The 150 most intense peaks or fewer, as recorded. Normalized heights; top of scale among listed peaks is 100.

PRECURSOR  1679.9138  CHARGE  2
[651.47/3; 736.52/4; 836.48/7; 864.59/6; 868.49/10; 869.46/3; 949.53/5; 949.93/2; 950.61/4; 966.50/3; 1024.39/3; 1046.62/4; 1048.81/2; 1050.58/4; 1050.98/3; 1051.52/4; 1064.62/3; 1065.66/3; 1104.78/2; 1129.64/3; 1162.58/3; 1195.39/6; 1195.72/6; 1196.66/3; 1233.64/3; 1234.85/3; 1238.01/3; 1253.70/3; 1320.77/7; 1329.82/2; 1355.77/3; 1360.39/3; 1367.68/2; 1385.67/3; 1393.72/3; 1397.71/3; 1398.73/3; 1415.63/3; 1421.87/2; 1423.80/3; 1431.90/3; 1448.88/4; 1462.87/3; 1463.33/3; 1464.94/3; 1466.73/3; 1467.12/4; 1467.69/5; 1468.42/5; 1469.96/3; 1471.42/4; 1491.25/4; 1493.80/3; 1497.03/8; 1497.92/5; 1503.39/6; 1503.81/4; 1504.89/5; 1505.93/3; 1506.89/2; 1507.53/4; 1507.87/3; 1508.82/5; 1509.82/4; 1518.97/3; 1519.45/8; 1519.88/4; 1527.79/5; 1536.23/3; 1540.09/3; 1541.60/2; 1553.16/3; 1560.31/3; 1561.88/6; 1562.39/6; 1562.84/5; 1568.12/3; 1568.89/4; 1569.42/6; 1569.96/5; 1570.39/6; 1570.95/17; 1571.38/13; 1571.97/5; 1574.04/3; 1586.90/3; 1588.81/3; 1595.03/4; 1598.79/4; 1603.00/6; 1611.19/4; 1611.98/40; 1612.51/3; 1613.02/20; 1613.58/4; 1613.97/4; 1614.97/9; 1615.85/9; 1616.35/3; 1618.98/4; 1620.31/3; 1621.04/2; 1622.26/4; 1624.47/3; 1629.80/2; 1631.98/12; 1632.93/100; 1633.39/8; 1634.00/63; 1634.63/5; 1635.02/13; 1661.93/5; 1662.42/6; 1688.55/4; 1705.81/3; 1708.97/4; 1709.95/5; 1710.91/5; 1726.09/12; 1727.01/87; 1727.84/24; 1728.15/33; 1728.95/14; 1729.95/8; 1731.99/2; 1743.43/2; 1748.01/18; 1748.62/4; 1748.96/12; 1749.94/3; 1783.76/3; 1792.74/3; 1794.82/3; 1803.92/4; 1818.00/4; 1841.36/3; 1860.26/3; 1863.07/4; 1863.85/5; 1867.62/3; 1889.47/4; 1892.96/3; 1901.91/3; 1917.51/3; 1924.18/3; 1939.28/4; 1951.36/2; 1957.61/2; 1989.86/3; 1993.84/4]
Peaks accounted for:
ion	m/z
y13	1632.93
b10	1727.01
b9	1611.98
b10 iso1	1727.84
y14	1748.01
y13-H2O iso1	1615.85
y13-H2O	1614.97
b8	1497.03
y10	1320.77
b5	864.59
b8 iso1	1497.92
y6	949.53
b10-NH3 iso1	1710.91
b10-NH3	1709.95
y15	1863.07
b9-NH3	1595.03
b10-H2O	1708.97
b7-H2O	1046.62
b4	736.52
y11	1448.88
b7	1064.62
Best candidate: (+304.21)-NGFIQSLK(+304.21)DDPSQSANVLGEAQK(+304.21) (90%)
Modifications: an iTRAQ 8-plex tag on the N-terminus, an iTRAQ 8-plex tag on K8 and an iTRAQ 8-plex tag on K23 | Elemental formula: C125[13C]21H240N39[15N]3O47 | Precursor error: -4.9 ppm | Matched intensity: 35% | Bonds covered: 9 of 22 | Protein match: Immunoglobulin G-binding protein A (spa, P38507) | Organism: Staphylococcus aureus

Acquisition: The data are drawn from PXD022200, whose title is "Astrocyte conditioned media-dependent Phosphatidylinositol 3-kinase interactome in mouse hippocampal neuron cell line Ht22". The sample comes from Mus musculus. The study asks which proteins bind neuronal PI3K in response to astrocyte-secreted signals. Experimental condition: strain: Ht22; material: cells; extract: PI3K p85 immunoprecipitate; mixed channels: astrocyte conditioned media x3, cell-free media x3, blocking-peptide negative control. Digestion: trypsin. Fragmentation: CID; instrument: Orbitrap Fusion. Fragment m/z values are accurate only to about 0.5.